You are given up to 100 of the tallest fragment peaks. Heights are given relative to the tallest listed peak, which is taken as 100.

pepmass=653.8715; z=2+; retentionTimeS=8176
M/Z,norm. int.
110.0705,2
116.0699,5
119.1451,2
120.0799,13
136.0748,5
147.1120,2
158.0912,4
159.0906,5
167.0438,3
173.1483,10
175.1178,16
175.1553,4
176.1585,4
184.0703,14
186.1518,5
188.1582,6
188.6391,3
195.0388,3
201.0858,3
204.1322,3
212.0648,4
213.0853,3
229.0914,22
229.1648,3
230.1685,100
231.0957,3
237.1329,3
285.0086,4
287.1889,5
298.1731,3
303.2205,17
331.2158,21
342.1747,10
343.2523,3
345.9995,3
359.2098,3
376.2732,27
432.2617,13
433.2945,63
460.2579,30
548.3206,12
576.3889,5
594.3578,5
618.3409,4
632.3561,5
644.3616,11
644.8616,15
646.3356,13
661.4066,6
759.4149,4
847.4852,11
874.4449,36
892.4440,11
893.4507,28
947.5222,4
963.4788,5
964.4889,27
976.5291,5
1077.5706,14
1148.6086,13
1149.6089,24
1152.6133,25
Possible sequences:
- (+229.16)-TEWLDGK(+229.16) (confidence 99%)
Modified residues: a TMT 6/10/11-plex tag on the N-terminus and a TMT 6/10/11-plex tag on K7
Elemental formula: C54[13C]8H97N11[15N]2O17
Calculated monoisotopic mass: 1305.7334 Da
Precursor error: -3.8 ppm
Cleavages seen: 6 of 6
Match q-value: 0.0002
Annotation:
ion	m/z
intact tag	230.1685
y2+	433.2945
b5+	874.4449
b2+	460.2579
y1+	376.2732
b1+	331.2158
a1+	303.2205
p-H2O++	644.8616
a2+	432.2617
b3+	646.3356
y3+	548.3206
y5+	847.4852
y4+	661.4066
immonium W	159.0906
y6+	976.5291
b4+	759.4149
a3+	618.3409

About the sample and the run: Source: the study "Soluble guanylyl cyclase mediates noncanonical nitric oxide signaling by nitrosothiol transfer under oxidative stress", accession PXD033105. Organisms in this study: Mus musculus and Rattus norvegicus. Digest: trypsin. These spectra were measured on Q Exactive HF.